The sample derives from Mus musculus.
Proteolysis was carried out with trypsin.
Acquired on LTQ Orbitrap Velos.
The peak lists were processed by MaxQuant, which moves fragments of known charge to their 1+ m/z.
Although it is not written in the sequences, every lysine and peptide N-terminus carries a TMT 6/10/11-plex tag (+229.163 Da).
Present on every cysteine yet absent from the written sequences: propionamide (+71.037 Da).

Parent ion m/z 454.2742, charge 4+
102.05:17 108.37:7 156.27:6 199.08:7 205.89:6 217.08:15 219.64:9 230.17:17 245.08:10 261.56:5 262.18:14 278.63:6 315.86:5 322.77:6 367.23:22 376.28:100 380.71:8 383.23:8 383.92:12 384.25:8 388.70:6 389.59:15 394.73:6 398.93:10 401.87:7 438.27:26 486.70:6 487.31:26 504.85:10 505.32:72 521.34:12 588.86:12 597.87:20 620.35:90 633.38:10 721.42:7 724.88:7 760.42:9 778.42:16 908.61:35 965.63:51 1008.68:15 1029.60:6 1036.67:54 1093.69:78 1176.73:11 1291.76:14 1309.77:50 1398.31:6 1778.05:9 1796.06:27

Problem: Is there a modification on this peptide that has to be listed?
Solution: No, none.

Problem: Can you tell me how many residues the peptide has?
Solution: 11 residues in total.

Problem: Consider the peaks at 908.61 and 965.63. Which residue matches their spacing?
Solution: Gap of 57.02 observed, consistent with residue mass 57.02 for glycine (G).

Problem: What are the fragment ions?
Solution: 376.28 y1, 505.32 y2, 620.35 y3, 778.42 y5, 367.23 b1, 438.27 b2, 219.64 b2^2, 908.61 b4, 965.63 b5, 1036.67 b6, 1093.69 b7, 597.87 b8^2, 1309.77 b9, 487.31 y2-18, 380.71 y5-18^2, 1176.73 b8-18, 588.86 b8-18^2, 1291.76 b9-18, 1008.68 a6, 217.08 TD internal, 245.08 DE internal, 102.05 E immonium, 230.17 tag ion

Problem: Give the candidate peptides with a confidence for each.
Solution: HALKGAGTDEK - 99%

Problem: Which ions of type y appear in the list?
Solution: y1, y2, y3 and y5.

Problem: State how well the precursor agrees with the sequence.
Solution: The computed m/z is 454.2739; the error is therefore +0.6 ppm.

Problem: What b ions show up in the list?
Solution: b1, b2, b4, b5, b6, b7, b8 and b9.